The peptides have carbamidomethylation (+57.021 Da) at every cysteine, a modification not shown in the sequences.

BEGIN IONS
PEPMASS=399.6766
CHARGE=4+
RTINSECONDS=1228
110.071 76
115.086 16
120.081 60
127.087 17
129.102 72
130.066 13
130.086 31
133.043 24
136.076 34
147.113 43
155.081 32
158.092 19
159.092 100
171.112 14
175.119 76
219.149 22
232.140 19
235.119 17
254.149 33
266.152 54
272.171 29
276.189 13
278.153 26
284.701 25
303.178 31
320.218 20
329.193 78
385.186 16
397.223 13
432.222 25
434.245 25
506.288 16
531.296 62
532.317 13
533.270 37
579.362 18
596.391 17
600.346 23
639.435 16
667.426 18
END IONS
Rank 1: MESHPHTTCWPGR (fairly confident, 90%)
PTMs: only the fixed ones; Elemental formula: C67H98N22O20S2; Theoretical neutral mass: 1594.6769 Da; Mass error: +0.2 ppm; Intensity explained: 30%; Cleavages seen: 3 of 12; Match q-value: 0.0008; From protein: Citron Rho-interacting kinase (CIT, O14578); Species: Homo sapiens; Observed mass: 1594.677 Da
Peaks accounted for:
m/z 110.07: immonium H
m/z 133.04: immonium C(cam)
m/z 158.09: y1-NH3
m/z 159.09: immonium W
m/z 175.12: y1
m/z 232.14: y2
m/z 329.19: y3
Probable co-eluting peptide: KRPTLAPGVMK (3+), giving y1 147.11, y2 278.15, y4 434.25, y5 531.30, b5 596.39, b6 667.43

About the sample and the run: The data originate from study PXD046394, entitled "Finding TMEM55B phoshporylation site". Species of origin: Homo sapiens. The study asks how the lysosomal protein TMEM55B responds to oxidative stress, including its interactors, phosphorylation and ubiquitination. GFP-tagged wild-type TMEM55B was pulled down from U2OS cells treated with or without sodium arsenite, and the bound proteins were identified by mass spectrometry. Recorded for this sample: strain: U2OS; material: cells; genotype: TMEM55B wild type-GFP expression (adenovirus); treatment: sodium arsenite; dose: 300 µM; time: 2 h; extract: GFP pull-down, gel band, chymotrypsin digest. The spectra come from Orbitrap Fusion Lumos, and fragmentation was by HCD.